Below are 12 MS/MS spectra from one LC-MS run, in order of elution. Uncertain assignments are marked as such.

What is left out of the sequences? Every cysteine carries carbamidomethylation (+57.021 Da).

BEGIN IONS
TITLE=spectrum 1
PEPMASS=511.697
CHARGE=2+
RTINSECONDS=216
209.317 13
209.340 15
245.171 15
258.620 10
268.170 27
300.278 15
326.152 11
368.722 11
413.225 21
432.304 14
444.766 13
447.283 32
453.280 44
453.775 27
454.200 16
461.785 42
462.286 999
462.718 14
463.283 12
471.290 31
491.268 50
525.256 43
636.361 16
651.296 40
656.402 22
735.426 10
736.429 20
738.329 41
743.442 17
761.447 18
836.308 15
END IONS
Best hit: WSGS[+79.9663]PCSR[+6.0201] - moderate
Interpreted peaks: y2+ at 268.170, y6-H3PO4++ at 326.152, y4+ at 525.256, y6-H3PO4+ at 651.296, y7-H3PO4+ at 738.329, y7+ at 836.308

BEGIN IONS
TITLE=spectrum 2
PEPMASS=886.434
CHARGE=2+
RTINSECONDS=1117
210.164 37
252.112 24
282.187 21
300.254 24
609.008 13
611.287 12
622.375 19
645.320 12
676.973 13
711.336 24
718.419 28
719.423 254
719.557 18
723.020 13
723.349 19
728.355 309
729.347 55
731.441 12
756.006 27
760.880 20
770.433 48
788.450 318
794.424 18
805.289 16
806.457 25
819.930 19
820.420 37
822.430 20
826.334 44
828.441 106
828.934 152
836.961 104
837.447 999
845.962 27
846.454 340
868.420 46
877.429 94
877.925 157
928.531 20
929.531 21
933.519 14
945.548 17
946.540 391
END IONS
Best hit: no peptide assigned

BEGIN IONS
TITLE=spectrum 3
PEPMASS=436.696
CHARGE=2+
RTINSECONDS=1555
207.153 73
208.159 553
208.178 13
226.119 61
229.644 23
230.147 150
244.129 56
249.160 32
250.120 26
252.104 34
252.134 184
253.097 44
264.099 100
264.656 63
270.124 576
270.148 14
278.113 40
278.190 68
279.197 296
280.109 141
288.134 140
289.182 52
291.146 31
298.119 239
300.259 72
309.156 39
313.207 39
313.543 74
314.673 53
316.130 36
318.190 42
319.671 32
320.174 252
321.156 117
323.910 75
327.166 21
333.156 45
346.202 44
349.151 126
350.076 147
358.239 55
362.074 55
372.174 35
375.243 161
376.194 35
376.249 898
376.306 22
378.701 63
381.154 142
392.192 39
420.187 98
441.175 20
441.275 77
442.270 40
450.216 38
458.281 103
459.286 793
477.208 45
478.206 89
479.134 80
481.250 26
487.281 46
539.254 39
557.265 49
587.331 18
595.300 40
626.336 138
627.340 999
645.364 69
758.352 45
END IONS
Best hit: EWT[+79.9663]PAGK[+4.0251] - very strong
Interpreted peaks: y2+ at 208.159, int PAG at 226.119, y5-H3PO4++ at 230.147, y3+ at 279.197, a2+ at 288.134, b2-H2O+ at 298.119, b2+ at 316.130, y4-H2O+ at 358.239, y6++ at 372.174, y4+ at 376.249, y5-H3PO4+ at 459.286, b3-H2O+ at 479.134, y5-H2O+ at 539.254, y5+ at 557.265, y6-H3PO4+ at 645.364

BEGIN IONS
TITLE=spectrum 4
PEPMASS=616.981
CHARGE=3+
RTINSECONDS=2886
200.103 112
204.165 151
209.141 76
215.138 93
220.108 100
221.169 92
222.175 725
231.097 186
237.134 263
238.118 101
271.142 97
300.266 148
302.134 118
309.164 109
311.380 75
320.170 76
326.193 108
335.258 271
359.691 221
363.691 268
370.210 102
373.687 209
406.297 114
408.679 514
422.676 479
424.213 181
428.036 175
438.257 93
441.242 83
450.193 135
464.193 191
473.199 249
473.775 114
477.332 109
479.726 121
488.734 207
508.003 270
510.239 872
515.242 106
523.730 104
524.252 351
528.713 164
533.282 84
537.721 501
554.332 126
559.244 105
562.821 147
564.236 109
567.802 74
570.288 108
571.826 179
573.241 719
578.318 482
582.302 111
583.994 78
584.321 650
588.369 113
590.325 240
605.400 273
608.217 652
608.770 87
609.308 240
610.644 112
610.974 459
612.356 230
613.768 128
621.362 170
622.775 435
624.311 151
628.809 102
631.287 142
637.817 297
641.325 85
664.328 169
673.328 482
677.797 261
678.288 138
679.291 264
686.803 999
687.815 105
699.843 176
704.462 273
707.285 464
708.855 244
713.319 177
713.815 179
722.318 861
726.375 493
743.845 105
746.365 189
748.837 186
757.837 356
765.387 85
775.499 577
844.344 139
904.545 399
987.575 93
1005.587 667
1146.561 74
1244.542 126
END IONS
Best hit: YR[+6.0201]S[+79.9663]DVHTEAVQAALAK[+4.0251] - very strong
Interpreted peaks: int QA at 200.103, y2-H2O+ at 204.165, int VH-CO at 209.141, y2+ at 222.175, int TE at 231.097, int VH at 237.134, int QAA at 271.142, int TEA at 302.134, b2-NH3+ at 309.164, b2+ at 326.193, y3+ at 335.258, int AVQA at 370.210, b6-H3PO4++ at 373.687, y4+ at 406.297, b6++ at 422.676, b7-H3PO4++ at 424.213, b7-H2O++ at 464.193, b7++ at 473.199, y5+ at 477.332, b8-H3PO4++ at 488.734, b4-H3PO4+ at 510.239, b9-H3PO4++ at 524.252, b8-H2O++ at 528.713, b8++ at 537.721, y11-H2O++ at 562.821, b9-H2O++ at 564.236, y11++ at 571.826, b9++ at 573.241, prec-H3PO4+++ at 584.321, y6-NH3+ at 588.369, b4+ at 608.217, b5-H3PO4+ at 609.308, prec-H2O+++ at 610.974, y12-H2O++ at 612.356, b10-H2O++ at 613.768, y12++ at 621.362, b10++ at 622.775, b11-H3PO4++ at 637.817, b12-H3PO4++ at 673.328, b11-H2O++ at 677.797, b11-NH3++ at 678.288, a5+ at 679.291, b11++ at 686.803, y7+ at 704.462, b5+ at 707.285, b13-H3PO4++ at 708.855, b12-H2O++ at 713.319, b12-NH3++ at 713.815, b12++ at 722.318, b6-H3PO4+ at 746.365, b13-H2O++ at 748.837, b13++ at 757.837, b14-H3PO4++ at 765.387, y8+ at 775.499, b6+ at 844.344, y9+ at 904.545, y10-H2O+ at 987.575, y10+ at 1005.587, b10-H3PO4+ at 1146.561, b10+ at 1244.542

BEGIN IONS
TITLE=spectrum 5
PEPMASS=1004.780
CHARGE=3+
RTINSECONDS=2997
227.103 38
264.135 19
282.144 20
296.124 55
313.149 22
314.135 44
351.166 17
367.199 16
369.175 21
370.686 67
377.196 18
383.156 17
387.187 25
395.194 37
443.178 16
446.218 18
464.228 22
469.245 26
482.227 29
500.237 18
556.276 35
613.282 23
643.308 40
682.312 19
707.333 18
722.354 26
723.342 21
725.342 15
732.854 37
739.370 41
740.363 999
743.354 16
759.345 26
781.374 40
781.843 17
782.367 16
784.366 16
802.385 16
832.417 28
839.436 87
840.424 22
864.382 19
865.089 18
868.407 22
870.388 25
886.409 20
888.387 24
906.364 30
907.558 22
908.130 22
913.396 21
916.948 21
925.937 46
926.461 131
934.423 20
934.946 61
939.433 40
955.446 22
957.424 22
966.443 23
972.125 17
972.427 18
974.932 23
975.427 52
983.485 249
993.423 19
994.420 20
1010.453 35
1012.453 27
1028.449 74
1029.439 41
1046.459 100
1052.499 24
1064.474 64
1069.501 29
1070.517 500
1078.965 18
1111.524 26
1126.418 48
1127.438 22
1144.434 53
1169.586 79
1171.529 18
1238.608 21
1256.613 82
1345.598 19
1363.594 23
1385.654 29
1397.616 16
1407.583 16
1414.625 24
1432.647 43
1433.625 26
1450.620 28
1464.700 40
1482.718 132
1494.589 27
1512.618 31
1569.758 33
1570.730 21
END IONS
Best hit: EDK[+4.0251]SPSEESAPTTS[+79.9663]PESVSGSVPSSGSSGR[+6.0201] - moderate / EDK[+4.0251]SPSEESAPT[+79.9663]TSPESVSGSVPSSGSSGR[+6.0201] - very weak
These differ only in where the modification sits.
Interpreted peaks, taking the likeliest candidate: int PE at 227.103, int PSE-H2O at 296.124, y7-H2O++ at 313.149, int PSE at 314.135, y8++ at 370.686, b3+ at 377.196, y4-NH3+ at 395.194, int PSEE at 443.178, b4-H2O+ at 446.218, b4+ at 464.228, y5+ at 469.245, int PESVS at 500.237, y6+ at 556.276, y7+ at 643.308, b13++ at 682.312, y8-H2O+ at 722.354, y8-NH3+ at 723.342, y16-H2O++ at 732.854, y8+ at 740.363, b7-H2O+ at 759.345, y9+ at 839.436, b8-H2O+ at 888.387, y20-H3PO4++ at 925.937, y10+ at 926.461, y11-NH3+ at 966.443, prec-H3PO4+++ at 972.125, y20++ at 974.932, b9-H2O+ at 975.427, y11+ at 983.485, b9+ at 993.423, b9+ iso1 at 994.420, y21++ at 1010.453, b10-H2O+ at 1046.459, y12-H2O+ at 1052.499, b10+ at 1064.474, y23-H3PO4++ at 1069.501, y12+ at 1070.517, y13+ at 1169.586, y14-H2O+ at 1238.608, y14+ at 1256.613, b13-H2O+ at 1345.598, b13+ at 1363.594, y15+ at 1385.654, b29-H2O++ at 1407.583, b14-H3PO4+ at 1432.647, y29-NH3++ at 1433.625, y16-H2O+ at 1464.700, y16+ at 1482.718, b14-H2O+ at 1512.618

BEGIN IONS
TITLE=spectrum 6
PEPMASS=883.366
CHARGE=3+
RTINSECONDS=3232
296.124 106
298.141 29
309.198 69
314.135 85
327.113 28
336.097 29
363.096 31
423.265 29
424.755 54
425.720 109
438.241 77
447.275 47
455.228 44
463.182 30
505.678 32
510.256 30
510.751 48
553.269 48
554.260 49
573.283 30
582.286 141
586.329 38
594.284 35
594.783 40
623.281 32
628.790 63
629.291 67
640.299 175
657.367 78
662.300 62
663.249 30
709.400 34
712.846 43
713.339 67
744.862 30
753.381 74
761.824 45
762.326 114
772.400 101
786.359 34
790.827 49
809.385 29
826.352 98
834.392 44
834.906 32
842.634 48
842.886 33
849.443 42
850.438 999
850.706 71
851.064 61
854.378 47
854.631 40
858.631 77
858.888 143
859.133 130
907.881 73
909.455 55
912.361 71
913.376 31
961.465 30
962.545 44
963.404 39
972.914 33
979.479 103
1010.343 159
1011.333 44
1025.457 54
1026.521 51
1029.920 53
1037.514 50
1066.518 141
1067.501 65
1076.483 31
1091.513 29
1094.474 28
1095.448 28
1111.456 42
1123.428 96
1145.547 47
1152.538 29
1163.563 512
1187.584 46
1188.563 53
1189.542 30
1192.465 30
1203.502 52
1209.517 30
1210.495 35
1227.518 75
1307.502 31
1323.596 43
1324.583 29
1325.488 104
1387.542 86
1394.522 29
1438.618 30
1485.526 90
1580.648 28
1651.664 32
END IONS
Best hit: ISHTDS[+79.9663]SSDLSDCPSEPLSDEQR[+6.0201] - weak / ISHTDSS[+79.9663]SDLSDCPSEPLSDEQR[+6.0201] - very weak / ISHTDSSS[+79.9663]DLSDCPSEPLSDEQR[+6.0201] - very weak / IS[+79.9663]HTDSSSDLSDCPSEPLSDEQR[+6.0201] - very weak
These differ only in where the modification sits.
Interpreted peaks, taking the likeliest candidate: int PSE-H2O at 296.124, y2+ at 309.198, int PSE at 314.135, int SDC at 363.096, y7++ at 425.720, y3+ at 438.241, b9++ at 505.678, y4+ at 553.269, b5+ at 554.260, y10-H2O++ at 573.283, y10++ at 582.286, b6-H3PO4+ at 623.281, y5+ at 640.299, y11++ at 662.300, b12++ at 663.249, y6+ at 753.381, y7+ at 850.438, prec-H3PO4+++ at 850.706, b9-H3PO4+ at 912.361, y8-H2O+ at 961.465, y8+ at 979.479, b9+ at 1010.343, b10-H3PO4+ at 1025.457, y9+ at 1066.518, b10+ at 1123.428, y10-H2O+ at 1145.547, y10+ at 1163.563, b11-H2O+ at 1192.465, b12-H3PO4+ at 1227.518, y11+ at 1323.596, b12+ at 1325.488, b13-H3PO4+ at 1387.542, y12+ at 1438.618, b13+ at 1485.526

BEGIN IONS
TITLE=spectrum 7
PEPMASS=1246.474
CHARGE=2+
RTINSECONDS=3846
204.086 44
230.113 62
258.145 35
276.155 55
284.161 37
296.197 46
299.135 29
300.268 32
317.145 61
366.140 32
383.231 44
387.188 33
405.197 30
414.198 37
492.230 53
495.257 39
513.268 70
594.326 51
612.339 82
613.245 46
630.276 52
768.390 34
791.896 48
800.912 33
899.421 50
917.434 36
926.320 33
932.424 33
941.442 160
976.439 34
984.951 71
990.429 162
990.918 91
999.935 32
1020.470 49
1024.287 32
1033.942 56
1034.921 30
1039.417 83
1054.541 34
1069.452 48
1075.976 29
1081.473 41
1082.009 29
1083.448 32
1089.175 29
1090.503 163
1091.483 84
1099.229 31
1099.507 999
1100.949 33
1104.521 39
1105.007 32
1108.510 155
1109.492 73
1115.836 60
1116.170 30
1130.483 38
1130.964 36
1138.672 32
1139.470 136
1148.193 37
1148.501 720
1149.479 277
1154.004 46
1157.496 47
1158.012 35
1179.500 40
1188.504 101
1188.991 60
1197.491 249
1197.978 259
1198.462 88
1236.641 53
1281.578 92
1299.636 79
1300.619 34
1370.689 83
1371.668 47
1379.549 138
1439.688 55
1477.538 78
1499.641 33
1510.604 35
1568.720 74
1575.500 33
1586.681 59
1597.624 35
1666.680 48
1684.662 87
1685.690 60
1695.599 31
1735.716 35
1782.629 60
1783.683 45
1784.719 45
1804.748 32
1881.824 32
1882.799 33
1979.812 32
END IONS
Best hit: SAASPVVSSMPERAS[+79.9663]ES[+79.9663]S[+79.9663]SEEK - strong / SAASPVVSSMPERAS[+79.9663]ES[+79.9663]SS[+79.9663]EEK - very weak
These differ only in where the modification sits.
Interpreted peaks, taking the likeliest candidate: b3+ at 230.113, y2-H2O+ at 258.145, y2+ at 276.155, int SPV at 284.161, int PVV at 296.197, b4-H2O+ at 299.135, b4+ at 317.145, int SPVV at 383.231, y3-H2O+ at 387.188, y3+ at 405.197, b5+ at 414.198, y4+ at 492.230, b6-H2O+ at 495.257, b6+ at 513.268, b7-H2O+ at 594.326, b7+ at 612.339, b9-H2O+ at 768.390, b10-H2O+ at 899.421, b10+ at 917.434, y8-H3PO4+ at 1024.287, y18-H3PO4++ at 1039.417, prec-H3PO4++ at 1197.491, b13+ at 1299.636, b15-H3PO4+ at 1439.688, y12+ at 1575.500, y14-H3PO4+ at 1695.599, y15-H3PO4+ at 1782.629

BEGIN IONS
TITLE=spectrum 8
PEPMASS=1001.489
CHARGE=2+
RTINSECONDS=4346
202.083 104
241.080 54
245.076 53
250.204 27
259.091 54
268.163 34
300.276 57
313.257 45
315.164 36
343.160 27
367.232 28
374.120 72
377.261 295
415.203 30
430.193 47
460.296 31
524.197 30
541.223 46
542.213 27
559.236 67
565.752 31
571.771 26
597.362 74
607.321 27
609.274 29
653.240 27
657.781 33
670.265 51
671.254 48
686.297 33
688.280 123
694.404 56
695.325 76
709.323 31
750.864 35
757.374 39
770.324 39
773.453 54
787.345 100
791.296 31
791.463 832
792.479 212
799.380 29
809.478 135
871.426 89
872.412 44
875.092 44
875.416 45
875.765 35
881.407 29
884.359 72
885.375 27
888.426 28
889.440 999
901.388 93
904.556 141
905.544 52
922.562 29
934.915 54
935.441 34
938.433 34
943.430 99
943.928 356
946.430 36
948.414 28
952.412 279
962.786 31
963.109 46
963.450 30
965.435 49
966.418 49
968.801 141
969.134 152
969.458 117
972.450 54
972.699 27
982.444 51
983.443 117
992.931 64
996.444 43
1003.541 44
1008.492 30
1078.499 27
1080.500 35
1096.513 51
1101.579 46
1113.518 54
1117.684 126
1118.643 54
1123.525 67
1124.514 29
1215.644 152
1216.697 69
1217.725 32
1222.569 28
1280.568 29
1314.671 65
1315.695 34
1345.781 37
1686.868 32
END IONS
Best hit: SNLDEEVNVIPPHT[+79.9663]PVR[+6.0201] - very strong
Interpreted peaks: b2+ at 202.083, int EE-H2O at 241.080, int DE at 245.076, int EE at 259.091, b3+ at 315.164, int NLD at 343.160, int DEE at 374.120, y3+ at 377.261, b4+ at 430.193, y4-H3PO4+ at 460.296, b5-H2O+ at 541.223, b5-NH3+ at 542.213, b5+ at 559.236, y5-H3PO4+ at 597.362, b6-H2O+ at 670.265, b6-NH3+ at 671.254, b6+ at 688.280, y6-H3PO4+ at 694.404, y5+ at 695.325, b7-NH3+ at 770.324, b7+ at 787.345, y7-H3PO4+ at 791.463, y7-H2O+ at 871.426, y7-NH3+ at 872.412, b8-NH3+ at 884.359, y7+ at 889.440, b8+ at 901.388, y8-H3PO4+ at 904.556, b9-H2O+ at 982.444, b9-NH3+ at 983.443, b10-NH3+ at 1096.513, y9+ at 1101.579, y10+ at 1215.644, y12-H3PO4+ at 1345.781

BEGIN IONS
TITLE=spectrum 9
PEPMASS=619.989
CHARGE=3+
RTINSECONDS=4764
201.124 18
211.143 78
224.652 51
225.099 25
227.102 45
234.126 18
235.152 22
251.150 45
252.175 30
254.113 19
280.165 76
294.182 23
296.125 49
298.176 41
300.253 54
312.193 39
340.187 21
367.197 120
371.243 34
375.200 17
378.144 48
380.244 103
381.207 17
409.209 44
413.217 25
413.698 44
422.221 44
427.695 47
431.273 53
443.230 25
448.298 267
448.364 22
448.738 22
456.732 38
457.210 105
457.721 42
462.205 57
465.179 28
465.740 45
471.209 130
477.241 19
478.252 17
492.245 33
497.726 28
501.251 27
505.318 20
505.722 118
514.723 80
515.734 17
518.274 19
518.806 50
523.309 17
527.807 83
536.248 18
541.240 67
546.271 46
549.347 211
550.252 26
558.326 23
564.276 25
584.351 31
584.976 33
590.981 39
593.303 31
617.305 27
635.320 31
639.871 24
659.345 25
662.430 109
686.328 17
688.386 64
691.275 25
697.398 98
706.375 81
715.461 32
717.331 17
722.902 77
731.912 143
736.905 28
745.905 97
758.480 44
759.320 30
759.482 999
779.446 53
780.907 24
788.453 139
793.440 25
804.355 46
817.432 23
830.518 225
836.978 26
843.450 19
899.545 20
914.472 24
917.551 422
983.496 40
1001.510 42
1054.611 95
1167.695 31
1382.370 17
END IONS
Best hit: SPIS[+79.9663]PELHSAPLTPVAR[+6.0201] - very strong
Interpreted peaks: int PI at 211.143, y4++ at 224.652, int HS at 225.099, int PE at 227.102, y2-NH3+ at 235.152, int LH at 251.150, y2+ at 252.175, b3-H2O+ at 280.165, int PLT-H2O at 294.182, b3+ at 298.176, int PLT at 312.193, int PEL at 340.187, b4-H3PO4+ at 367.197, y7-H2O++ at 371.243, int PIS[+79.9663] at 378.144, y7++ at 380.244, b8-H3PO4++ at 422.221, y4-NH3+ at 431.273, y4+ at 448.298, b8-H2O++ at 462.205, b4+ at 465.179, b9-H3PO4++ at 465.740, b8++ at 471.209, b10-H3PO4++ at 501.251, b9-H2O++ at 505.722, b9++ at 514.723, y10-H2O++ at 518.806, y10++ at 527.807, b10-H2O++ at 541.240, y5+ at 549.347, int PELHS at 564.276, y11++ at 584.351, y16+++ at 590.981, int PELHSA at 635.320, y12-H2O++ at 639.871, y6+ at 662.430, b6+ at 691.275, y13++ at 697.398, b7-H3PO4+ at 706.375, y14-H3PO4++ at 731.912, y7+ at 759.482, y15-H3PO4++ at 788.453, b7+ at 804.355, y8+ at 830.518, y16-H3PO4++ at 836.978, y9-H2O+ at 899.545, y9+ at 917.551, b10-H3PO4+ at 1001.510, y10+ at 1054.611, y11+ at 1167.695

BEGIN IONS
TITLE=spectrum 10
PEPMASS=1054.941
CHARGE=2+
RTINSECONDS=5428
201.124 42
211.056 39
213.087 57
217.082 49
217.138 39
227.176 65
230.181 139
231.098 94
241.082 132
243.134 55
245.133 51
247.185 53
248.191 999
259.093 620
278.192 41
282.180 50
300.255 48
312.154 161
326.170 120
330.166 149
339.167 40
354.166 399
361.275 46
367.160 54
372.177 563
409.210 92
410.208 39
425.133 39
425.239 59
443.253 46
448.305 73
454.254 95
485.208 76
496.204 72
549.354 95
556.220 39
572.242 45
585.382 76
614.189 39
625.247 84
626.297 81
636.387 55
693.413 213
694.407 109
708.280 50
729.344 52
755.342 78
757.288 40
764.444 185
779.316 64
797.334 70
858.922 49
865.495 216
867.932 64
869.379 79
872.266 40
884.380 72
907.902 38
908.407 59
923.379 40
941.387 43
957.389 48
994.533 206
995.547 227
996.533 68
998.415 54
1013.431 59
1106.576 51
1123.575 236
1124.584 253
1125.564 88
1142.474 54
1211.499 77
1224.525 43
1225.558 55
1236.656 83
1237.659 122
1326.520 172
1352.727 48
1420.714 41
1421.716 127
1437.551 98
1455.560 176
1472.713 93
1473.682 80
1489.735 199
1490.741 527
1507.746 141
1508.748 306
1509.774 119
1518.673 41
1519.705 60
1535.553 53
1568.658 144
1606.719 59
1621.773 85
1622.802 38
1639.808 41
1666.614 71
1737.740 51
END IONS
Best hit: ESLLLEDS[+79.9663]EEEEGDLCR[+6.0201] - strong
Interpreted peaks: b2+ at 217.082, b3-H2O+ at 312.154, b3+ at 330.166, b4-H2O+ at 425.239, b4+ at 443.253, y3+ at 454.254, y5+ at 626.297, y6+ at 755.342, y7+ at 884.380, y8+ at 1013.431, y9+ at 1142.474, y10-H3PO4+ at 1211.499, y11-H3PO4+ at 1326.520, y12-H3PO4+ at 1455.560, y12-H2O+ at 1535.553, y13-H3PO4+ at 1568.658, y13+ at 1666.614

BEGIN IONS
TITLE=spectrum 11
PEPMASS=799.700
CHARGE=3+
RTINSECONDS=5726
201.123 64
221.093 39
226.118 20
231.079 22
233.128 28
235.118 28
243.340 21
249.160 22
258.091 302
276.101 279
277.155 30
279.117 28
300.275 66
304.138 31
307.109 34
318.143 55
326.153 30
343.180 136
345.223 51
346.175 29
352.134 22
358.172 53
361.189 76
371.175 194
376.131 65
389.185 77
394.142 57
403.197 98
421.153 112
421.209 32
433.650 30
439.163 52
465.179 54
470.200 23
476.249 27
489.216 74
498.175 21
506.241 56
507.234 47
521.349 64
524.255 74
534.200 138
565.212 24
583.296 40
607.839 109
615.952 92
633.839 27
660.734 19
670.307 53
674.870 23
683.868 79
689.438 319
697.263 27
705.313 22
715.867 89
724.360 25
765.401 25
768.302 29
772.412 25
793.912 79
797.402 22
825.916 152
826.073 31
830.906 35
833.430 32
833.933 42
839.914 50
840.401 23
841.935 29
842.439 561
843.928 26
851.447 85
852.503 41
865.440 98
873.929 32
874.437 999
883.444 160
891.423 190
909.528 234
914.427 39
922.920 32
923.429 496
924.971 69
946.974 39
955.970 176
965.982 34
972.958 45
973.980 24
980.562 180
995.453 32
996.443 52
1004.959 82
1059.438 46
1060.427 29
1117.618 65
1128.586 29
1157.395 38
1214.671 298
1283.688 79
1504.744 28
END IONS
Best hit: GMSIYPGYM[+15.9949]S[+79.9663]PHAGYPAGGLLR[+6.0201] - very strong
Interpreted peaks: int SI at 201.123, int GY at 221.093, int PAG at 226.118, int PH at 235.118, int IY-CO at 249.160, b3-H2O+ at 258.091, b3+ at 276.101, int IY at 277.155, int YPG at 318.143, y7++ at 345.223, a4+ at 361.189, b4-H2O+ at 371.175, b4+ at 389.185, int PGYM[+15.9949] at 465.179, y5+ at 521.349, y12++ at 607.839, y7+ at 689.438, y14-H3PO4++ at 715.867, y15-H3PO4++ at 797.402, y16-H3PO4++ at 825.916, y8+ at 852.503, y17-H3PO4++ at 874.437, y17-CH4SO++ at 891.423, y9+ at 909.528, y17-H2O++ at 914.427, y17++ at 923.429, y18-H3PO4++ at 955.970, y18-CH4SO++ at 972.958, y10+ at 980.562, y18-NH3++ at 996.443, y18++ at 1004.959, y11+ at 1117.618, y12+ at 1214.671, y13-H3PO4+ at 1283.688

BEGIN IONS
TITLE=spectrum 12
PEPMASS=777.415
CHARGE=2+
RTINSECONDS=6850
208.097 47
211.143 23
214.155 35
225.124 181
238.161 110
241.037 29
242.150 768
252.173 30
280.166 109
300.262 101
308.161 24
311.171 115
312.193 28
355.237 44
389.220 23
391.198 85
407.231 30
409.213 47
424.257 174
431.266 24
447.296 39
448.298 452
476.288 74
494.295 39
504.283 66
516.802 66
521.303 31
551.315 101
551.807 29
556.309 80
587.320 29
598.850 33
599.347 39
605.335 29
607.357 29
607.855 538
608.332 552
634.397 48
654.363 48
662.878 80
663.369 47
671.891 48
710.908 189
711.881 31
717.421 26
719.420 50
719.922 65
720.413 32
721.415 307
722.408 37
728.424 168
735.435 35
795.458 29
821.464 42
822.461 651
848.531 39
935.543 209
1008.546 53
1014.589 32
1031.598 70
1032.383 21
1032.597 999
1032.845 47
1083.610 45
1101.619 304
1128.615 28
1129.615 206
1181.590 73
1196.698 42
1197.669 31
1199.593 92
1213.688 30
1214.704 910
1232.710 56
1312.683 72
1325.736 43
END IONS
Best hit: LQLS[+79.9663]PLTLCPLGR[+6.0201] - very strong
Interpreted peaks: int PL at 211.143, a2+ at 214.155, b2-NH3+ at 225.124, y2+ at 238.161, b2+ at 242.150, int PLT at 312.193, b3+ at 355.237, b4-H3PO4+ at 424.257, y4+ at 448.298, y9++ at 516.802, b5-H3PO4+ at 521.303, y10-H3PO4++ at 551.315, y11-H3PO4++ at 607.855, y5+ at 608.332, b6-H3PO4+ at 634.397, y12-H3PO4++ at 671.891, y6+ at 721.415, prec-H3PO4++ at 728.424, b7-H3PO4+ at 735.435, y7+ at 822.461, b8-H3PO4+ at 848.531, y8+ at 935.543, b9-H3PO4+ at 1008.546, y9-H2O+ at 1014.589, y9+ at 1032.597, y10-H3PO4+ at 1101.619, y10-H2O+ at 1181.590, y10+ at 1199.593, y11-H3PO4+ at 1214.704, y11+ at 1312.683

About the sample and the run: The sample material stems from Homo sapiens. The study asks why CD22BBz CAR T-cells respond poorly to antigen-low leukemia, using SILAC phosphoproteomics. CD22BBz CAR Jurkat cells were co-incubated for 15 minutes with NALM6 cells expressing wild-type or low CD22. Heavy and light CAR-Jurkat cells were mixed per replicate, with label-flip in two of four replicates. Sample conditions: strain: Jurkat (CD22BBz CAR clone) co-incubated with NALM6; material: cells; time: 15 min co-incubation; extract: phosphopeptides (TiO2 and Fe-NTA enrichment); fraction: high pH fraction 5. Digested with trypsin. Spectra were recorded on Q Exactive HF-X using HCD fragmentation.